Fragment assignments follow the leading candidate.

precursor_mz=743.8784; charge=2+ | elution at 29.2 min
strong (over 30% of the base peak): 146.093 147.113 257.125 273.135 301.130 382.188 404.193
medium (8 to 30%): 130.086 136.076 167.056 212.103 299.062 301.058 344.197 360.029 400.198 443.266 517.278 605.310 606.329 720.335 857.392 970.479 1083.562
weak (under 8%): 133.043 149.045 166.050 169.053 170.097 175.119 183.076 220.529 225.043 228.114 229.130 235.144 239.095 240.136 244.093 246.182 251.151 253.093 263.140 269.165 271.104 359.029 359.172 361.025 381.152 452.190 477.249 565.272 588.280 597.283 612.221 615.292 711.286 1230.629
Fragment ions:
- y1 +K, 147.11
- y2 +V, 246.18
- y4 +AC[+57.0215], 477.25
- y5 +Q, 605.31
- y6 +D, 720.34
- y7 +H, 857.39
- y8 +L, 970.48
- y9 +I, 1083.56
- y10 +F, 1230.63
- b2 +[+57.0215]-AQ, 257.13
- b3 +F, 404.19
- b4 +I, 517.28
- y1-NH3, 130.09
- y5-NH3, 588.28
- a2, 229.13
- HDQ internal, 381.15
- HDQA internal, 452.19
- imm(C(cam)), 133.04
Call: [+57.0215]-AQFILHDQAC[+57.0215]VK
Chance of being right: 75%
Neutral mass: 1485.742 Da

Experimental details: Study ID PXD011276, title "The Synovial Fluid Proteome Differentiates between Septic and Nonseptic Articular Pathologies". The sample was obtained from Equus caballus. Synovial fluid treated with hyaluronidase, low-abundance proteins enriched with ProteoMiner beads, on-bead trypsin digestion with RapiGest; nano-LC C18 2 h gradient, Q Exactive HF positive DDA top12 HCD; Progenesis QI label-free quantification. Recorded for this sample: material: synovial fluid; health: healthy; collection: post mortem, abattoir; extract: ProteoMiner low-abundance protein enrichment, on-bead tryptic digest. Enzymatic digestion was performed using trypsin.